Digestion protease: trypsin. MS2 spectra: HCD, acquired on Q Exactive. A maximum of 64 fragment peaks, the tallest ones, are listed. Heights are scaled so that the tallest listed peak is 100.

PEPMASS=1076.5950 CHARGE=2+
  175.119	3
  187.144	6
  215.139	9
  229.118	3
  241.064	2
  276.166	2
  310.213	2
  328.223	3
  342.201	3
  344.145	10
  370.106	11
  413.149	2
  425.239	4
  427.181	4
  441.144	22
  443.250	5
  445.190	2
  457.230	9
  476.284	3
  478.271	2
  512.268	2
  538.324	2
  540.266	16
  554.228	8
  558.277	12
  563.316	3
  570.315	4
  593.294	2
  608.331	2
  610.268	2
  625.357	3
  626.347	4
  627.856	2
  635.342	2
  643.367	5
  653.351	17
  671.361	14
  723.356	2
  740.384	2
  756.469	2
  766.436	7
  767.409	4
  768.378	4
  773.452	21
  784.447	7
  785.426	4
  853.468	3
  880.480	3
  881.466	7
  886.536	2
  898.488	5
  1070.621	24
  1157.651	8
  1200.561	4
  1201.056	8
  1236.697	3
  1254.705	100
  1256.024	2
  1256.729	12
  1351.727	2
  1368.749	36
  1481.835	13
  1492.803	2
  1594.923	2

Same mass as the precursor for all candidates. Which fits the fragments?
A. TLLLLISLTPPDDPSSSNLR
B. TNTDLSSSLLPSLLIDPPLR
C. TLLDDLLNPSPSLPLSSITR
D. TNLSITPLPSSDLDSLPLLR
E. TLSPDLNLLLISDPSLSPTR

C

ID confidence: high, 99%
Assignments: 175.119 (y1+), 187.144 (a2+), 215.139 (b2+), 229.118 (internal LD), 276.166 (y2+), 310.213 (b3-H2O+), 328.223 (b3+), 342.201 (internal LLD), 344.145 (internal LDD), 425.239 (b4-H2O+), 443.250 (b4+), 457.230 (internal LLDD), 476.284 (y4+), 540.266 (b5-H2O+), 558.277 (b5+), 563.316 (y5+), 627.856 (y12++), 643.367 (a6+), 653.351 (b6-H2O+), 671.361 (b6+), 766.436 (b7-H2O+), 773.452 (y7+), 784.447 (b7+), 880.480 (b8-H2O+), 881.466 (b8-NH3+), 886.536 (y8+), 898.488 (b8+), 1070.621 (y10+), 1157.651 (y11+), 1236.697 (y12-H2O+), 1254.705 (y12+), 1351.727 (y13-NH3+), 1368.749 (y13+), 1481.835 (y14+), 1594.923 (y15+)